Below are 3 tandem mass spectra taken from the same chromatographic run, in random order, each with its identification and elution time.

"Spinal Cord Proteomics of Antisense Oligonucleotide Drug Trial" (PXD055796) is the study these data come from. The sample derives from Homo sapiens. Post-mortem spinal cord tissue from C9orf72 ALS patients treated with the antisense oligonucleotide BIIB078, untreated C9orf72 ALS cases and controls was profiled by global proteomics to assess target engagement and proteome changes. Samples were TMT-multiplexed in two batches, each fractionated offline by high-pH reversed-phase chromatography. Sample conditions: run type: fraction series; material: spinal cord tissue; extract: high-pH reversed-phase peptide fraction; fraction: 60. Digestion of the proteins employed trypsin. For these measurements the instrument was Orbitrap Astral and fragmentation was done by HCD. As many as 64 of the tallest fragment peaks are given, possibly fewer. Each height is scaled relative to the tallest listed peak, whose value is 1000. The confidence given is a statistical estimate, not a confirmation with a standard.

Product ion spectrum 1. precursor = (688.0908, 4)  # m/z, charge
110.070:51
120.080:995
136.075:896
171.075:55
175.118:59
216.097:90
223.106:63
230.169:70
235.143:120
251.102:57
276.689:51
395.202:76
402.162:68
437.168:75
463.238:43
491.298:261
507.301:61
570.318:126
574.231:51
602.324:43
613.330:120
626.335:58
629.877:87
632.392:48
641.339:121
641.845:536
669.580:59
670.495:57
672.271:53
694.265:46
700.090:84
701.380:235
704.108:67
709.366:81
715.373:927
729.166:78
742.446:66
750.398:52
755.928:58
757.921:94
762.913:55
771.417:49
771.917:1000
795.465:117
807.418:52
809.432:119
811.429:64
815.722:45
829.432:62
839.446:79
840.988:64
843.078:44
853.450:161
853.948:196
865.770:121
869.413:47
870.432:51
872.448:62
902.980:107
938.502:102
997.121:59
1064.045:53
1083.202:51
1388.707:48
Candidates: {"(+304.21)-EK(+304.21)DEDGFLYVAYSGENTFG": "99%"}
Identified fragments:
110.070:51 = none
120.080:995 = immonium F
136.075:896 = immonium Y
171.075:55 = none
175.118:59 = none
216.097:90 = NT internal
223.106:63 = y2
230.169:70 = none
235.143:120 = none
251.102:57 = YS internal
276.689:51 = none
395.202:76 = none
402.162:68 = GENT internal
437.168:75 = YSGE internal
463.238:43 = none
491.298:261 = b3^2
507.301:61 = none
570.318:126 = none
574.231:51 = none
602.324:43 = none
613.330:120 = b5^2
626.335:58 = none
629.877:87 = none
632.392:48 = none
641.339:121 = none
641.845:536 = b6^2
669.580:59 = none
670.495:57 = none
672.271:53 = none
694.265:46 = y7-NH3
700.090:84 = none
701.380:235 = none
704.108:67 = none
709.366:81 = none
715.373:927 = b7^2
729.166:78 = none
742.446:66 = none
750.398:52 = none
755.928:58 = none
757.921:94 = none
762.913:55 = b8-H2O^2
771.417:49 = none
771.917:1000 = b8^2
795.465:117 = none
807.418:52 = none
809.432:119 = none
811.429:64 = none
815.722:45 = none
829.432:62 = none
839.446:79 = none
840.988:64 = none
843.078:44 = none
853.450:161 = b9^2
853.948:196 = b9^2 M+1
865.770:121 = none
869.413:47 = none
870.432:51 = none
872.448:62 = none
902.980:107 = b10^2
938.502:102 = b11^2
997.121:59 = none
1064.045:53 = none
1083.202:51 = none
1388.707:48 = none
Recorded at 12.3 min

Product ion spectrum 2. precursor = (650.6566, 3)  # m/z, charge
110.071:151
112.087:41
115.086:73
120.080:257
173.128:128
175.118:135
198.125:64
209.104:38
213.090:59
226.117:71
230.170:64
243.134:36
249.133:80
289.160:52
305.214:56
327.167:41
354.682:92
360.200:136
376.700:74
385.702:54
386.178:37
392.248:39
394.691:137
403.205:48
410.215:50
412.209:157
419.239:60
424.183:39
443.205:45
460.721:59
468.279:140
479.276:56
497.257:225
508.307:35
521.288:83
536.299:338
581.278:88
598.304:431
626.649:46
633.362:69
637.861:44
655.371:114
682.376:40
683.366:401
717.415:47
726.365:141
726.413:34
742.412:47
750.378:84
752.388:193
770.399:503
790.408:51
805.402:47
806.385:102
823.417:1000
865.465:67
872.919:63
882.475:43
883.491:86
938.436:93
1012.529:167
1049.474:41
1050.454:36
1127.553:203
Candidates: {"(+304.21)-SSGFSLEDPQTHANR": "99%"}
Identified fragments:
110.071:151 = immonium H
112.087:41 = immonium R-NH3
115.086:73 = none
120.080:257 = immonium F
173.128:128 = none
175.118:135 = y1
198.125:64 = PQ-CO internal
209.104:38 = HA internal
213.090:59 = none
226.117:71 = PQ internal
230.170:64 = none
243.134:36 = LE internal
249.133:80 = y4^2
289.160:52 = y2
305.214:56 = intact tag
327.167:41 = PQT internal
354.682:92 = y6-H2O^2
360.200:136 = y3
376.700:74 = none
385.702:54 = none
386.178:37 = none
392.248:39 = b1
394.691:137 = none
403.205:48 = y7-H2O^2
410.215:50 = none
412.209:157 = y7^2
419.239:60 = none
424.183:39 = none
443.205:45 = none
460.721:59 = y8-H2O^2
468.279:140 = none
479.276:56 = b2
497.257:225 = y4
508.307:35 = a3
521.288:83 = none
536.299:338 = b3
581.278:88 = y5-NH3
598.304:431 = y5
626.649:46 = none
633.362:69 = none
637.861:44 = none
655.371:114 = a4
682.376:40 = none
683.366:401 = b4
717.415:47 = none
726.365:141 = y6
726.413:34 = none
742.412:47 = none
750.378:84 = none
752.388:193 = b5-H2O
770.399:503 = b5
790.408:51 = none
805.402:47 = y7-H2O
806.385:102 = y7-NH3
823.417:1000 = y7
865.465:67 = b6-H2O
872.919:63 = none
882.475:43 = none
883.491:86 = b6
938.436:93 = y8
1012.529:167 = b7
1049.474:41 = y9-H2O
1050.454:36 = y9-NH3
1127.553:203 = b8
Recorded at 2.7 min

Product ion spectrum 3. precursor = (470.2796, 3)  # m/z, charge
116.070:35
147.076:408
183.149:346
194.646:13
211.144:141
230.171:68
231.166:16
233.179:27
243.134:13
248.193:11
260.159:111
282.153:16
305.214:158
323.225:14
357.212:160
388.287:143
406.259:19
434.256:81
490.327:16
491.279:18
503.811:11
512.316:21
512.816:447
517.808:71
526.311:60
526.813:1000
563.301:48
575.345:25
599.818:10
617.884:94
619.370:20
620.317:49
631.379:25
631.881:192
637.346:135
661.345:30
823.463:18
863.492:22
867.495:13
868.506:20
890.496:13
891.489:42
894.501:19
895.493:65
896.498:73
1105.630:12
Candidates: {"(+304.21)-EEGK(+304.21)PLQ": "99%"}
Identified fragments:
116.070:35 = none
147.076:408 = y1
183.149:346 = PL-CO internal
194.646:13 = none
211.144:141 = PL internal
230.171:68 = none
231.166:16 = none
233.179:27 = none
243.134:13 = y2-NH3
248.193:11 = none
260.159:111 = y2
282.153:16 = none
305.214:158 = intact tag
323.225:14 = none
357.212:160 = y3
388.287:143 = none
406.259:19 = a1
434.256:81 = b1
490.327:16 = GK(+304.21) internal
491.279:18 = none
503.811:11 = none
512.316:21 = none
512.816:447 = none
517.808:71 = b4-H2O^2
526.311:60 = none
526.813:1000 = b4^2
563.301:48 = b2
575.345:25 = b5^2
599.818:10 = none
617.884:94 = none
619.370:20 = EGK(+304.21) internal
620.317:49 = b3
631.379:25 = none
631.881:192 = b6^2
637.346:135 = none
661.345:30 = none
823.463:18 = none
863.492:22 = none
867.495:13 = none
868.506:20 = none
890.496:13 = none
891.489:42 = none
894.501:19 = none
895.493:65 = none
896.498:73 = none
1105.630:12 = none
Recorded at 2.5 min